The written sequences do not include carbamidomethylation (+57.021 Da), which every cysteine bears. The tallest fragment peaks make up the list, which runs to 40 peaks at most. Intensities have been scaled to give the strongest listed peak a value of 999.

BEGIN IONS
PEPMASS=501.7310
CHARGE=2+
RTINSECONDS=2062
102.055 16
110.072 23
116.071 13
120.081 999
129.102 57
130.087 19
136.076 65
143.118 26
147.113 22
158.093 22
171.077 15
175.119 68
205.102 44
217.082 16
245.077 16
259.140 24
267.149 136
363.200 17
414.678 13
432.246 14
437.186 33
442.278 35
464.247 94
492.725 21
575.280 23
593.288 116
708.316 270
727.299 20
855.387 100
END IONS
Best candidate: FFDETSTR
Reliability: 99%
Mods: none
Formula: C44H63N11O16
Calculated monoisotopic mass: 1001.4454 Da
Precursor error: +2.0 ppm
Backbone bonds with an ion: 7 of 7
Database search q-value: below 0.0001
Measured neutral mass: 1001.447 Da
Peak annotations: 102.055 is imm(E), 120.081 is imm(F), 158.093 is y1-NH3, 175.119 is y1, 217.082 is int(DE-CO), 245.077 is int(DE), 259.140 is y2-NH3, 267.149 is a2, 363.200 is y3, 464.247 is y4, 492.725 is parent-H2O²⁺, 575.280 is y5-H2O, 593.288 is y5, 708.316 is y6, 727.299 is b6, 855.387 is y7

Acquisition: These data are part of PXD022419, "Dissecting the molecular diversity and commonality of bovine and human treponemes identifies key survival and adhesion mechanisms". Sample details: material: cell pellet. enzyme=trypsin. Recorded on Q Exactive.